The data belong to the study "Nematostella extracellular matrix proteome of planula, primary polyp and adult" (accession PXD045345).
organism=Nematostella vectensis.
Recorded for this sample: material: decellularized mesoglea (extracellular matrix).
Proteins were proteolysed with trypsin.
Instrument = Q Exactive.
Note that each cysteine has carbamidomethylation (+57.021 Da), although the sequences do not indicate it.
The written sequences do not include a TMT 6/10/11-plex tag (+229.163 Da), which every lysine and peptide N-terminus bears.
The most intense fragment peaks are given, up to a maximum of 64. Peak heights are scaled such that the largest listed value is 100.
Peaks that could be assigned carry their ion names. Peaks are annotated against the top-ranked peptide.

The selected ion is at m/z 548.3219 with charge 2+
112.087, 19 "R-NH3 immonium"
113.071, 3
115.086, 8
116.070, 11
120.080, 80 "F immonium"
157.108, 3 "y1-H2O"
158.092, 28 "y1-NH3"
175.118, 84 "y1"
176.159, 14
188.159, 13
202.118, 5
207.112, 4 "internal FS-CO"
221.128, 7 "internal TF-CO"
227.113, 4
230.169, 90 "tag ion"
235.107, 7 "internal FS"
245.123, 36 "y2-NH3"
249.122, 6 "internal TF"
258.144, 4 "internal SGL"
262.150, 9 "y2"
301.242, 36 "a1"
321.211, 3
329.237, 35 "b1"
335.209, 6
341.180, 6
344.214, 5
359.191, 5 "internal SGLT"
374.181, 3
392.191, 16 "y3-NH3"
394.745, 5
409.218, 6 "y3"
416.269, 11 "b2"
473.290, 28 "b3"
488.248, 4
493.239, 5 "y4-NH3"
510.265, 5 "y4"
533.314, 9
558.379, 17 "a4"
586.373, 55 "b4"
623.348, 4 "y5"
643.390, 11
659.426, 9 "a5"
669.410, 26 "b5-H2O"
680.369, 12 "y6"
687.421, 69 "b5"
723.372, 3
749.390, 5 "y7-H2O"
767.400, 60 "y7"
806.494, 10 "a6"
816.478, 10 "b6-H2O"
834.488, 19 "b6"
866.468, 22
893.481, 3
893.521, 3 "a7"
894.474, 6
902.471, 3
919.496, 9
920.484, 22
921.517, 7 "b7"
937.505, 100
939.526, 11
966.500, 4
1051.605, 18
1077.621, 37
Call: VSGLTFSR
Assignment confidence: 99%
Mods: only the fixed ones
Molecular formula: C46[13C]4H83N12[15N]O14
Theoretical neutral mass: 1094.6287 Da
Precursor mass error: +0.5 ppm
Cleavages seen: 7 of 7
Observed mass: 1094.629 Da
Residues the ladder does not order: none